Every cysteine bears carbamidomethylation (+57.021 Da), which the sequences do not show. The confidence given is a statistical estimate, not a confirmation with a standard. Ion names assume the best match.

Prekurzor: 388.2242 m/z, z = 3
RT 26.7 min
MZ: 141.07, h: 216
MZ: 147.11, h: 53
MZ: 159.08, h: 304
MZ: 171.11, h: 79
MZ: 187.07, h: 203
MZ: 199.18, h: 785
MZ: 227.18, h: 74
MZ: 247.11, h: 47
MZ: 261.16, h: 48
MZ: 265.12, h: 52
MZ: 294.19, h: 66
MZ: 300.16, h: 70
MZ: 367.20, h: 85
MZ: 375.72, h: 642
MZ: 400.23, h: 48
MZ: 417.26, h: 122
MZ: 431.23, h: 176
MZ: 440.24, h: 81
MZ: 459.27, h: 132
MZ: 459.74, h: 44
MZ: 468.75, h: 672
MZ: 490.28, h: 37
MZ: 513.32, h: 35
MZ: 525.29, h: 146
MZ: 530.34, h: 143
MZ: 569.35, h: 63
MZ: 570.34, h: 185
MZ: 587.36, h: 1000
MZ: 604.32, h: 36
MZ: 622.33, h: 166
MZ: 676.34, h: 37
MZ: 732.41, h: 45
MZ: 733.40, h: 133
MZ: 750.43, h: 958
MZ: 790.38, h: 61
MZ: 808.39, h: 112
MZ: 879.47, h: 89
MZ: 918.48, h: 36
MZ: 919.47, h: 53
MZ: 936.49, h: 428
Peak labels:
ion	m/z
y(1)+	147.11
GE-CO internal	159.08
IG internal	171.11
GE internal	187.07
a(2)+	199.18
b(2)+	227.18
y(2)+	261.16
y(5)++	294.19
IGE internal	300.16
y(6)-NH3++	367.20
y(6)++	375.72
y(3)-NH3+	400.23
y(3)+	417.26
y(7)-H2O++	431.23
y(7)++	440.24
y(8)-H2O++	459.74
y(8)++	468.75
YGLR internal	490.28
y(4)-NH3+	513.32
y(9)++	525.29
y(4)+	530.34
y(5)-NH3+	570.34
y(5)+	587.36
y(6)-NH3+	733.40
y(6)+	750.43
y(7)+	879.47
y(8)-H2O+	918.48
y(8)-NH3+	919.47
y(8)+	936.49
Peptide call: LIGEYGLRNK
Assignment confidence: 99%
Modifications: none | Error: +0.1 ppm | Bond coverage: 9 of 9 | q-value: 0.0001

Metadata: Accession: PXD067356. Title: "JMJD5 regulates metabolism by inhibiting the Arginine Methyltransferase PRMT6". The study covers Homo sapiens and Mus musculus. Recorded for this sample: genotype: JMJD5 wild type. Protease for the digest: trypsin. Peptides were fragmented with HCD and the spectra were recorded on Orbitrap Fusion Lumos.